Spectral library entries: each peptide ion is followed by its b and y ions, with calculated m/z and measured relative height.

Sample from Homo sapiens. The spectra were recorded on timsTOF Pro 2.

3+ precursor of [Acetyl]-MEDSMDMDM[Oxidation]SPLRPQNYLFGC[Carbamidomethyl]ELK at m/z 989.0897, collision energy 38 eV
1289.015 (999) b21^2;
389.239 (806) y3;
911.469 (647) y15^2;
684.834 (601) y11^2;
1165.534 (601) y19^2;
1231.362 (556) b10;
418.128 (500) b3;
1042.501 (477) y17^2;
997.295 (443) b8;
505.160 (386) b4;
1368.662 (329) y11;
303.101 (295) b2;
1332.084 (284) y22^2;
606.292 (261) y5;
636.200 (238) b5;
751.227 (238) b6;
1108.021 (238) y18^2;
1231.055 (238) y20^2;
753.360 (125) y6;
867.953 (114) y14^2

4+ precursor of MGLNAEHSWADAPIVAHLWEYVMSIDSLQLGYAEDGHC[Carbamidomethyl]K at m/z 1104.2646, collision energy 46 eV
816.331 (999) y7;
501.224 (983) y4;
575.253 (952) y10^2;
832.398 (905) b16^2;
642.277 (859) b12^2;
1694.802 (765) y30^2;
1036.415 (734) y9;
1251.059 (718) y21^2;
1115.031 (702) b20^2;
1283.547 (687) b12;
747.346 (671) b14^2;
1149.499 (671) y10;
695.825 (640) y12^2;
796.854 (640) y14^2;
957.470 (640) b18^2;
962.432 (640) y17^2;
1196.563 (609) b21^2;
900.928 (453) b17^2;
979.394 (421) y8;
745.293 (406) y6;
639.283 (375) y11^2;
1355.133 (375) b24^2;
606.759 (359) b11^2;
1093.498 (343) y19^2;
1477.674 (328) y13;
1469.189 (312) b26^2;
1246.097 (203) b22^2;
518.711 (172) y9^2;
1512.705 (172) b27^2;
444.202 (156) y3;
616.251 (156) y5;
616.276 (156) b6;
739.341 (156) y13^2;
753.335 (156) b7;
1277.558 (156) y11

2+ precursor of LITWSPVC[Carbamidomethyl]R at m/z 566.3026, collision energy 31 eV
618.303 (999) y5;
804.382 (879) y6;
531.271 (791) y4;
905.430 (576) y7;
601.334 (456) b5;
227.175 (431) b2;
328.223 (400) b3;
1018.514 (360) y8;
434.218 (96) y3;
335.150 (88) y2

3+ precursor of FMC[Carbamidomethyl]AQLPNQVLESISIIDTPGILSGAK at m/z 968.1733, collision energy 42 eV
751.327 (999) b6;
742.446 (915) y8;
1071.604 (897) y11;
638.242 (849) b5;
475.287 (806) y5;
1271.721 (638) y13;
958.520 (463) y10;
362.203 (457) y4;
1133.139 (409) y22^2;
843.493 (325) y9;
275.171 (289) y3;
1076.597 (271) y21^2;
1090.481 (271) b9;
510.184 (265) b4;
1384.805 (247) y14;
1184.688 (187) y12;
1302.633 (169) b11;
279.116 (156) b2;
645.393 (156) y7;
439.147 (150) b3;
848.379 (132) b7;
1189.549 (126) b10;
588.372 (78) y6;
1600.879 (66) y16;
1431.676 (60) b12;
1631.792 (60) b14

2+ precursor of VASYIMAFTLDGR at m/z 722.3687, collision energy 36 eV
708.367 (999) y6;
779.405 (721) y7;
561.299 (708) y5;
232.140 (506) y2;
258.145 (354) b3;
534.292 (354) b5;
1023.529 (329) y9;
1344.662 (329) y12;
1186.593 (316) y10;
1273.625 (316) y11;
421.208 (291) b4;
736.370 (291) b7;
460.251 (253) y4;
910.445 (126) y8

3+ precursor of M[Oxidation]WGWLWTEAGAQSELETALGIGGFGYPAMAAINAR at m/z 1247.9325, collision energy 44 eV
539.279 (999) y10^2;
360.199 (728) y3;
615.357 (576) y6;
1134.572 (466) y11;
839.940 (390) y17^2;
669.835 (339) y13^2;
473.283 (296) y4;
690.307 (279) b5;
1338.662 (279) y13;
1395.684 (245) y14;
1281.641 (195) y12;
1433.631 (186) b12;
1305.572 (135) b11;
925.983 (102) y19^2;
914.488 (85) y9

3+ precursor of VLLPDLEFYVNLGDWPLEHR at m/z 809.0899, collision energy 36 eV
651.357 (999) y5;
1009.485 (680) y8;
1107.055 (550) y18^2;
651.408 (507) b6;
927.519 (420) b8;
312.178 (348) y2;
1001.987 (333) y16^2;
1050.513 (319) y17^2;
326.244 (174) b3